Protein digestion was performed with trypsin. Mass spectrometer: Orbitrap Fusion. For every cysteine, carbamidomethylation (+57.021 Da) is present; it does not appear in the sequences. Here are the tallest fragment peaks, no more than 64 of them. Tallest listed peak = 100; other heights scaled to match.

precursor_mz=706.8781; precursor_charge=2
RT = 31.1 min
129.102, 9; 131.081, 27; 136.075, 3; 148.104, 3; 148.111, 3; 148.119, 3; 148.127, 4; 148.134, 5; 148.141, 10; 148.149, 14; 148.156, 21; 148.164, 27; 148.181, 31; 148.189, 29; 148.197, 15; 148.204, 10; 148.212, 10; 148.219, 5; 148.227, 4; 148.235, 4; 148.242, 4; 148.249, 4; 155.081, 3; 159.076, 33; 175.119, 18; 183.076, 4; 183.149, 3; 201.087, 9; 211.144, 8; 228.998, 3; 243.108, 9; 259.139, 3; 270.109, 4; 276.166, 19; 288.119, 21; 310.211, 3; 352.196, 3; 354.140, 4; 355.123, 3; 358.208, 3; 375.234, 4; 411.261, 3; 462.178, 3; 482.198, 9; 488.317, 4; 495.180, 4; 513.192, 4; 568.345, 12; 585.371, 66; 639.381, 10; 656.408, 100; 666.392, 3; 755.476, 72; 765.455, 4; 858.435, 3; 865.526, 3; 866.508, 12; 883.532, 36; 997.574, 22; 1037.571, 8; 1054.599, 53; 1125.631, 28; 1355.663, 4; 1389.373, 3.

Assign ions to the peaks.
175.119 (y1 +R), 276.166 (y2 +T), 375.234 (y3 +V), 488.317 (y4 +L), 585.371 (y5 +P), 656.408 (y6 +A), 755.476 (y7 +V), 883.532 (y8 +Q), 997.574 (y9 +N), 1054.599 (y10 +G), 1125.631 (y11 +A), 159.076 (b2 +SA), 288.119 (b3 +E), 259.139 (y2-NH3), 358.208 (y3-NH3), 568.345 (y5-NH3), 639.381 (y6-NH3), 865.526 (y8-H2O), 866.508 (y8-NH3), 1037.571 (y10-NH3), 270.109 (b3-H2O), 513.192 (b6-NH3), 131.081 (a2), 183.076 (internal AE-H2O), 183.149 (internal PL-CO), 201.087 (internal AE), 211.144 (internal PL), 243.108 (internal NQ), 310.211 (internal PLV), 411.261 (internal PLVT)

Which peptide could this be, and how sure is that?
{"SAEAGNQVAPLVTR": 0.99}